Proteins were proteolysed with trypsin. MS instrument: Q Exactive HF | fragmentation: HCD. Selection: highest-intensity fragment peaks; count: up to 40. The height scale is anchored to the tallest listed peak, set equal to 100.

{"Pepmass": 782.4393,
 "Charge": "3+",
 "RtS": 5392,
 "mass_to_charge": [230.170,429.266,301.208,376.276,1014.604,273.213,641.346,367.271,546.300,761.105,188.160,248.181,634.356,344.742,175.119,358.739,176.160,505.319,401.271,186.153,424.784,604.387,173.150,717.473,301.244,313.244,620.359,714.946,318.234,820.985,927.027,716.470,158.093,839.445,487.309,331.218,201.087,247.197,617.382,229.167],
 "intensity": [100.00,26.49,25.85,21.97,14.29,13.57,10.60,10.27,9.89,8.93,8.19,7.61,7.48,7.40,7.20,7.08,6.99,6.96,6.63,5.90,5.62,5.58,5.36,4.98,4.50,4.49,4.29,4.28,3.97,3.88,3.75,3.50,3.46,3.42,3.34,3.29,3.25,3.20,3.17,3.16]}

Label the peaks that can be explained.
376.276 -> y1; 505.319 -> y2; 604.387 -> y3; 717.473 -> y4; 1014.604 -> y7; 714.946 -> y9²⁺; 301.208 -> b1; 429.266 -> b2; 641.346 -> b4; 487.309 -> y2-H2O; 273.213 -> a1; 401.271 -> a2; 761.105 -> parent-CH4SO³⁺; 230.170 -> tag ion

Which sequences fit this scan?
* [TMT6plex]-AQPDM[Oxidation]EGK[TMT6plex]PAEIVEK[TMT6plex] [99%]